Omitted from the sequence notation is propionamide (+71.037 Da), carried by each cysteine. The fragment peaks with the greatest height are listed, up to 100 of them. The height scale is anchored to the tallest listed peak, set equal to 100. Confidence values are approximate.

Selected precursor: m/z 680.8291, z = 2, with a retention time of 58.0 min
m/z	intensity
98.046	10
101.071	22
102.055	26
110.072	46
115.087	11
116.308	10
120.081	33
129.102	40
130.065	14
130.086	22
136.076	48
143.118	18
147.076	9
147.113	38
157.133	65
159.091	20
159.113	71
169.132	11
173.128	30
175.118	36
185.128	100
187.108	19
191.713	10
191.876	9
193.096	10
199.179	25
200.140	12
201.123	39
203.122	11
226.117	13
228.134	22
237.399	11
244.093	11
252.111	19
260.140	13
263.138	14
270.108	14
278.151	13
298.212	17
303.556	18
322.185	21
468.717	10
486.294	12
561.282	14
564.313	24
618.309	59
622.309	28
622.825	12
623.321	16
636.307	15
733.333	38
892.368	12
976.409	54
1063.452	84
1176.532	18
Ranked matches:
* ALISGGEN(deam)GPWMK - confident
Modifications: deamidation on N8; Cleavages seen: 8 of 12; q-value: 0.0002; Protein's organism: Bos taurus
Peak identities: Imm-E (102.055), y1-H2O (129.102), y1-NH3 (130.086), y1 (147.113), a2 (157.133), Imm-W (159.091), b2 (185.128), GGE internal (244.093), y2-H2O (260.140), N(deam)GP internal (270.108), y2 (278.151), b3 (298.212), y4 (561.282), y5 (618.309), y12-H2O²⁺ (636.307), y6 (733.333), y9 (976.409), y10 (1063.452), y11 (1176.532)

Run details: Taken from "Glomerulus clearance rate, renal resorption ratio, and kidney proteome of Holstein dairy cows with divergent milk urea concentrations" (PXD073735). The sample under study is from Bos taurus. Experimental condition: strain: German Holstein; material: kidney cortex and medulla; medium: total mixed ration, 15% crude protein. Protein digestion was performed with trypsin. Which instrument? Q Exactive HF.